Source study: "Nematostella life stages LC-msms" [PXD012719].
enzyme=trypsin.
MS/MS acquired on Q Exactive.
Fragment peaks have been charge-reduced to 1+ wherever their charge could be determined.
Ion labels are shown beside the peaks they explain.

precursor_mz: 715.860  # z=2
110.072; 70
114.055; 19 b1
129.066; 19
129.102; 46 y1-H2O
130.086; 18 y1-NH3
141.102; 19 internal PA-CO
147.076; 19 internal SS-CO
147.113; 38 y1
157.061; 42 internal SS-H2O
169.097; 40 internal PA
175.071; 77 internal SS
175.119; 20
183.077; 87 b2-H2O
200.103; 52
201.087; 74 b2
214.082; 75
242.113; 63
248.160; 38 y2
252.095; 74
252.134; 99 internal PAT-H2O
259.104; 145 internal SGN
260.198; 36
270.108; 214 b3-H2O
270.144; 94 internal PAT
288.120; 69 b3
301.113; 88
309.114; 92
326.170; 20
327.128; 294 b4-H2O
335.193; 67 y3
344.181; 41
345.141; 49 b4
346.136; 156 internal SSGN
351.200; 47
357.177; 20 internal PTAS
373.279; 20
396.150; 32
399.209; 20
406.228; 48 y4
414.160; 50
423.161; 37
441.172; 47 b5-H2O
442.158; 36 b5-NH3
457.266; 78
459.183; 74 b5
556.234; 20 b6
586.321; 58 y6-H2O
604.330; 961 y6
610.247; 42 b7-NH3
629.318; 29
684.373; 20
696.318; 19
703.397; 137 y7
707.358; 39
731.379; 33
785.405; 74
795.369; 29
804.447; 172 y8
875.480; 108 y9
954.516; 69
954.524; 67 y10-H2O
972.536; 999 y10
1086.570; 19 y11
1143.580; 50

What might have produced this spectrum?
[+42.0106]-ASSGNPATVPTASTK - 0.99

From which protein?
Programmed cell death protein 4 (NEMVEDRAFT_v1g233387, A7SMV1), residues 2 to 16.